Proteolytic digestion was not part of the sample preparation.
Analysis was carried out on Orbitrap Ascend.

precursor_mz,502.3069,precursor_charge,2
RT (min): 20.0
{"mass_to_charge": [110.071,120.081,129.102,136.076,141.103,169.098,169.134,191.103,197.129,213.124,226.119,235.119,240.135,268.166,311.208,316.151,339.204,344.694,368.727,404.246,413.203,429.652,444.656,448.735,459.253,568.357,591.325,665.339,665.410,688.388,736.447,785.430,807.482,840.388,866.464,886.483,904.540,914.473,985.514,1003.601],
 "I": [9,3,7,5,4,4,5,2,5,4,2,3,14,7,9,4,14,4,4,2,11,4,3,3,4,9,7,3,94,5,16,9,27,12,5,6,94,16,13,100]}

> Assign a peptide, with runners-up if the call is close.
VPAAPPKRPA
Probability: 0.99

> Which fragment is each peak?
568.357: y5, 665.410: y6, 736.447: y7, 368.727: y7 2+, 807.482: y8, 404.246: y8 2+, 904.540: y9, 197.129: b2, 268.166: b3, 339.204: b4, 169.098: y2-H2O, 169.134: a2, 311.208: a4, 1003.601: prec, 240.135: int. PAA
Another precursor seems to contribute: HPKEVPPEA, 2+, precursor 502.27. Ions: 235.119: b2, 316.151: y3, 413.203: y4, 591.325: b5, 785.430: b7, 866.464: y8, 914.473: b8